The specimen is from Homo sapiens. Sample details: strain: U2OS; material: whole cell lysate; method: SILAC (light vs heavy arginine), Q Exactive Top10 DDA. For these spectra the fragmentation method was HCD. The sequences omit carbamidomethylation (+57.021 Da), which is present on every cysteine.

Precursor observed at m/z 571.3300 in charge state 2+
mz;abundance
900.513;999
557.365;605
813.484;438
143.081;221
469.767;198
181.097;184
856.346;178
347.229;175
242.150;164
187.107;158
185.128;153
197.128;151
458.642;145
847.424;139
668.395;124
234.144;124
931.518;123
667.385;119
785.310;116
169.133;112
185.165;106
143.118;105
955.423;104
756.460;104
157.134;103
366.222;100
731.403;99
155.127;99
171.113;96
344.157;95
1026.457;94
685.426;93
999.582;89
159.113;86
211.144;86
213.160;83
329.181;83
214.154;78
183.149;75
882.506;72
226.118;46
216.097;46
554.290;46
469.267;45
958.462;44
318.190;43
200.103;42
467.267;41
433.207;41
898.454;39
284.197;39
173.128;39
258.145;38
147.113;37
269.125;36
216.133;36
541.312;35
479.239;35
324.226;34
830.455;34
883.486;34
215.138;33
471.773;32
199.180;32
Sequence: AAVSGAQPILSK - 99%
Calculated mass: 1140.6503 Da; Explained intensity: 59%; Cleavages seen: 9 of 11; Neutral mass: 1140.645 Da
Fragment ions:
143.081 b2
143.118 AV-CO internal
147.113 y1
159.113 VS-CO internal
171.113 AV internal
183.149 PI-CO internal
187.107 VS internal
200.103 AQ internal
211.144 PI internal
214.154 a3
216.097 SGA internal
216.133 y2-H2O
226.118 QP internal
234.144 y2
242.150 b3
258.145 AVS internal
324.226 PIL internal
329.181 b4
344.157 SGAQ internal
347.229 y3
557.365 y5
668.395 y6-NH3
685.426 y6
756.460 y7
813.484 y8
882.506 y9-H2O
883.486 y9-NH3
900.513 y9
999.582 y10